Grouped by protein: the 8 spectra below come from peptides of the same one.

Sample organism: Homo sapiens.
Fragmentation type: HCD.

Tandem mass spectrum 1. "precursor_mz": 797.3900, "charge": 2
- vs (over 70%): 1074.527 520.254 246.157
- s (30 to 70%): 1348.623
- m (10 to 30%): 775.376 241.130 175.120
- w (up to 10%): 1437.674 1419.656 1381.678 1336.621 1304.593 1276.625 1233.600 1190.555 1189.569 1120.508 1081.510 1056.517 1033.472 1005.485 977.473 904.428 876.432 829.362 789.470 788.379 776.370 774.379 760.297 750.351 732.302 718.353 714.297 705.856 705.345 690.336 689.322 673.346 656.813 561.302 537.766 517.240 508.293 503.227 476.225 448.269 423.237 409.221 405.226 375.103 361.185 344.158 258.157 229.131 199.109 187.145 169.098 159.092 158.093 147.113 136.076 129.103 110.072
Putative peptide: TRFDPTWESLDAR (confidence 99%)
Matched peaks: 175.120 [y1+], 246.157 [y2+], 361.185 [y3+], 561.302 [y5+], 876.432 [y7+], 977.473 [y8+], 1074.527 [y9+], 537.766 [y9++], 1336.621 [y11+], 258.157 [b2+], 405.226 [b3+], 520.254 [b4+], 718.353 [b6+], 904.428 [b7+], 1033.472 [b8+], 517.240 [b8++], 1120.508 [b9+], 1233.600 [b10+], 1348.623 [b11+], 1419.656 [b12+], 158.093 [y1-NH3+], 229.131 [y2-NH3+], 344.158 [y3-NH3+], 1056.517 [y9-H2O+], 241.130 [b2-NH3+], 503.227 [b4-NH3+], 1005.485 [a8+], 788.379 [p-H2O++], 199.109 [internal PT], 159.092 [imm(W)]

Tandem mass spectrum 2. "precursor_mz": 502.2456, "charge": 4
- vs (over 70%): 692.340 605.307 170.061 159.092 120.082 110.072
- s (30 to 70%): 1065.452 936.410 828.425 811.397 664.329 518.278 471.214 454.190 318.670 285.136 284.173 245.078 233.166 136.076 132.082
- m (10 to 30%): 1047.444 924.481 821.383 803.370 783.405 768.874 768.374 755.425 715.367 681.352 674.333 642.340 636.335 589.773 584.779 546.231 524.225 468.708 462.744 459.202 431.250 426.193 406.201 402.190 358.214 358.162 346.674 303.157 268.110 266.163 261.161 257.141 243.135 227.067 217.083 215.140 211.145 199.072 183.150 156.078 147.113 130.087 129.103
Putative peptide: WFHPLFLEDESSSFHK (confidence 99%)
Matched peaks: 147.113 [y1+], 284.173 [y2+], 518.278 [y4+], 605.307 [y5+], 303.157 [y5++], 692.340 [y6+], 346.674 [y6++], 821.383 [y7+], 936.410 [y8+], 468.708 [y8++], 1065.452 [y9+], 589.773 [y10++], 768.374 [y13++], 471.214 [b3+], 681.352 [b5+], 828.425 [b6+], 129.103 [y1-H2O+], 130.087 [y1-NH3+], 266.163 [y2-H2O+], 674.333 [y6-H2O+], 803.370 [y7-H2O+], 402.190 [y7-H2O++], 1047.444 [y9-H2O+], 524.225 [y9-H2O++], 183.150 [internal PL-CO], 199.072 [internal ES-H2O], 211.145 [internal PL], 215.140 [internal LE-CO], 217.083 [internal ES], 227.067 [internal ED-H2O], 233.166 [internal LF-CO], 243.135 [internal LE], 245.078 [internal ED], 257.141 [internal FH-CO], 261.161 [internal LF], 285.136 [internal FH], 358.162 [internal LED], 358.214 [internal PLF], 459.202 [internal SSFH], 715.367 [internal PLFLED], 110.072 [imm(H)], 120.082 [imm(F)], 159.092 [imm(W)], 768.874 [y13++ isotope]

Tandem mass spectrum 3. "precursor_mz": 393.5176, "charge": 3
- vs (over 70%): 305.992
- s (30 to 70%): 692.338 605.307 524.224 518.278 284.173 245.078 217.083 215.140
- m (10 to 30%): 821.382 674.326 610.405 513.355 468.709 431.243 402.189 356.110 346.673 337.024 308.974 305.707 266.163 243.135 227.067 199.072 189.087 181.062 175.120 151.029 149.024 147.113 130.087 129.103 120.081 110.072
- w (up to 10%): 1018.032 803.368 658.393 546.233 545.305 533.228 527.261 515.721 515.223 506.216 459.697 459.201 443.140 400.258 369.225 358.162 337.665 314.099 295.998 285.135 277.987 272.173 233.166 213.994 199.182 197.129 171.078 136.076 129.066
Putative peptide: LEDESSSFHK (confidence 99%)
Matched peaks: 147.113 [y1+], 284.173 [y2+], 431.243 [y3+], 518.278 [y4+], 605.307 [y5+], 692.338 [y6+], 346.673 [y6++], 821.382 [y7+], 468.709 [y8++], 533.228 [y9++], 243.135 [b2+], 358.162 [b3+], 129.103 [y1-H2O+], 130.087 [y1-NH3+], 266.163 [y2-H2O+], 674.326 [y6-H2O+], 337.665 [y6-H2O++], 803.368 [y7-H2O+], 402.189 [y7-H2O++], 524.224 [y9-H2O++], 215.140 [a2+], 189.087 [internal ES-CO], 199.072 [internal ES-H2O], 217.083 [internal ES], 227.067 [internal ED-H2O], 245.078 [internal ED], 285.135 [internal FH], 459.201 [internal SSFH], 110.072 [imm(H)], 120.081 [imm(F)]

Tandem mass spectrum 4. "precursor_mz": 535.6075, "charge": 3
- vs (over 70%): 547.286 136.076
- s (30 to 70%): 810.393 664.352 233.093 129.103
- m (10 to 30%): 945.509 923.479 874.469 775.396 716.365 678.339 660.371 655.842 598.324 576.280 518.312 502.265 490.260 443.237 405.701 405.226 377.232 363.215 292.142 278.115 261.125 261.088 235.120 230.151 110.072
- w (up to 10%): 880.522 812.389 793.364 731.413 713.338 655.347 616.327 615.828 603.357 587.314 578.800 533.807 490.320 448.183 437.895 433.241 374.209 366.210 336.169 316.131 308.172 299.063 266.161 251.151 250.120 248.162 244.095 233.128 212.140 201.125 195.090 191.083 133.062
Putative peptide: YNPGHLLPHKWEN (confidence 99%)
Matched peaks: 133.062 [y1+], 448.183 [y3+], 576.280 [y4+], 713.338 [y5+], 810.393 [y6+], 405.701 [y6++], 923.479 [y7+], 587.314 [y9++], 615.828 [y10++], 664.352 [y11++], 443.237 [y11+++], 278.115 [b2+], 244.095 [y2-H2O+], 793.364 [y6-NH3+], 578.800 [y9-NH3++], 655.347 [y11-H2O++], 655.842 [y11-NH3++], 261.088 [b2-NH3+], 250.120 [a2+], 292.142 [internal PGH], 308.172 [internal GHL], 363.215 [internal PHK], 405.226 [internal PGHL], 518.312 [internal PGHLL], 678.339 [internal PHKWE], 110.072 [imm(H)], 136.076 [imm(Y)], 616.327 [y10++ isotope]

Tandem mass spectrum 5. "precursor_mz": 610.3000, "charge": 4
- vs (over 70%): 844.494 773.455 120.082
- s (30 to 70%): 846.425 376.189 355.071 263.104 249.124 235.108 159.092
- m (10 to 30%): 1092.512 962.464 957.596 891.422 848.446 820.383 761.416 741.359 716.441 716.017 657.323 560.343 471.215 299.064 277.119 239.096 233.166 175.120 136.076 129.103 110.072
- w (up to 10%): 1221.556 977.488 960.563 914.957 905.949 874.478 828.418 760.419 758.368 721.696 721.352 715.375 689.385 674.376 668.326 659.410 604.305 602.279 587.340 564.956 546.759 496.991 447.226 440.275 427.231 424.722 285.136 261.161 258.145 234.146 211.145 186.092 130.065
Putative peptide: FEWFHPLFLEDESSSFHKR (confidence 99%)
Matched peaks: 175.120 [y1+], 440.275 [y3+], 587.340 [y4+], 674.376 [y5+], 761.416 [y6+], 848.446 [y7+], 424.722 [y7++], 977.488 [y8+], 1092.512 [y9+], 546.759 [y9++], 1221.556 [y10+], 741.359 [y12++], 846.425 [y14++], 914.957 [y15++], 721.352 [y17+++], 277.119 [b2+], 602.279 [y10-H2O++], 905.949 [y15-H2O++], 249.124 [a2+], 471.215 [internal WFH], 110.072 [imm(H)], 120.082 [imm(F)], 159.092 [imm(W)]

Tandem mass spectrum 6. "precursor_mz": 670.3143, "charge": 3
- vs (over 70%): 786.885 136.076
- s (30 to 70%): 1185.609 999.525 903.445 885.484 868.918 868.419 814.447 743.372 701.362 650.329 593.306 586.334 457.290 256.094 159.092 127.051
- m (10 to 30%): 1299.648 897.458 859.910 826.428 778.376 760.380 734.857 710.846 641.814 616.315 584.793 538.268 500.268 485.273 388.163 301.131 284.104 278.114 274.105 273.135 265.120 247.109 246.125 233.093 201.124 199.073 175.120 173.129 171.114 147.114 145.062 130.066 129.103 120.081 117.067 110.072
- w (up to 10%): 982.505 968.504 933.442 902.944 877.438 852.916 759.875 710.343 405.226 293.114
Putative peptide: GSEYSWNWNAIDEGPKR (confidence 99%)
Matched peaks: 175.120 [y1+], 457.290 [y4+], 586.334 [y5+], 701.362 [y6+], 814.447 [y7+], 885.484 [y8+], 999.525 [y9+], 500.268 [y9++], 1185.609 [y10+], 593.306 [y10++], 1299.648 [y11+], 650.329 [y11++], 743.372 [y12++], 786.885 [y13++], 868.419 [y14++], 145.062 [b2+], 274.105 [b3+], 982.505 [y9-NH3+], 584.793 [y10-NH3++], 641.814 [y11-NH3++], 734.857 [y12-NH3++], 778.376 [y13-NH3++], 859.910 [y14-NH3++], 127.051 [b2-H2O+], 256.094 [b3-H2O+], 117.067 [a2+], 265.120 [internal EY-CO], 273.135 [internal WN-CO], 293.114 [internal EY], 301.131 [internal WN], 388.163 [internal SWN], 136.076 [imm(Y)], 159.092 [imm(W)], 868.918 [y14++ isotope]

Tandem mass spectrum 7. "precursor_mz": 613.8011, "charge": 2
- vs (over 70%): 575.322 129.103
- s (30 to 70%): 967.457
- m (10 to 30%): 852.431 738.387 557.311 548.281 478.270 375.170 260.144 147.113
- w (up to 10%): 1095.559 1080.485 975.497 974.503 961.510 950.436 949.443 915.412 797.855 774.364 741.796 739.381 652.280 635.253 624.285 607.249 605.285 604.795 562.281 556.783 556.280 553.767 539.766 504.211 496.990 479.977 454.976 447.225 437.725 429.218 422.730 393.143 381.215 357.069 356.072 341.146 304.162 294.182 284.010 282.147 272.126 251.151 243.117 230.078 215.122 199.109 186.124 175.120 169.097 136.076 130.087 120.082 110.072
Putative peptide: MKDNYPPSFK (confidence 99%)
Matched peaks: 147.113 [y1+], 294.182 [y2+], 381.215 [y3+], 478.270 [y4+], 575.322 [y5+], 738.387 [y6+], 852.431 [y7+], 967.457 [y8+], 1095.559 [y9+], 548.281 [y9++], 260.144 [b2+], 375.170 [b3+], 652.280 [b5+], 1080.485 [b9+], 129.103 [y1-H2O+], 130.087 [y1-NH3+], 557.311 [y5-H2O+], 949.443 [y8-H2O+], 950.436 [y8-NH3+], 539.766 [y9-NH3++], 243.117 [b2-NH3+], 635.253 [b5-NH3+], 915.412 [b8-H2O+], 624.285 [a5+], 604.795 [p-H2O++], 605.285 [p-NH3++], 230.078 [internal DN], 282.147 [internal PPS], 393.143 [internal DNY], 429.218 [internal PPSF], 120.082 [imm(F)], 136.076 [imm(Y)]

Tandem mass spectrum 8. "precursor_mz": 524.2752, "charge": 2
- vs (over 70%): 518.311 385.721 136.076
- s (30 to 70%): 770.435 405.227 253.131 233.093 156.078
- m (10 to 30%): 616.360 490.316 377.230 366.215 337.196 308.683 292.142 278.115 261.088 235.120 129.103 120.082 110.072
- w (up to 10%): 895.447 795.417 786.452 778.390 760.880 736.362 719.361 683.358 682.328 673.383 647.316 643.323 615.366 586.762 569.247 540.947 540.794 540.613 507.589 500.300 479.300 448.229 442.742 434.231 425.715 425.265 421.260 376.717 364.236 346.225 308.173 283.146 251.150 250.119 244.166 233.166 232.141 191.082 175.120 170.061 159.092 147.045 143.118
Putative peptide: YNPGHLLPH (confidence 99%)
Matched peaks: 156.078 [y1+], 253.131 [y2+], 366.215 [y3+], 479.300 [y4+], 616.360 [y5+], 308.683 [y5++], 673.383 [y6+], 337.196 [y6++], 770.435 [y7+], 385.721 [y7++], 442.742 [y8++], 278.115 [b2+], 569.247 [b5+], 682.328 [b6+], 795.417 [b7+], 235.120 [y2-H2O+], 434.231 [y8-NH3++], 261.088 [b2-NH3+], 778.390 [b7-NH3+], 250.119 [a2+], 251.150 [internal HL], 292.142 [internal PGH], 308.173 [internal GHL], 364.236 [internal HLL], 405.227 [internal PGHL], 421.260 [internal GHLL], 518.311 [internal PGHLL], 615.366 [internal PGHLLP], 110.072 [imm(H)], 136.076 [imm(Y)]

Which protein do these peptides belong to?
Plasma alpha-L-fucosidase (FUCA2, Q9BTY2).

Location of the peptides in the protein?
TRFDPTWESLDAR (32-44), MKDNYPPSFK (90-99), GSEYSWNWNAIDEGPKR (143-159), FEWFHPLFLEDESSSFHKR (184-202), WFHPLFLEDESSSFHK (186-201), LEDESSSFHK (192-201), YNPGHLLPH (281-289), YNPGHLLPHKWEN (281-293).

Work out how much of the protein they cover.
72 out of 467 residues (15%).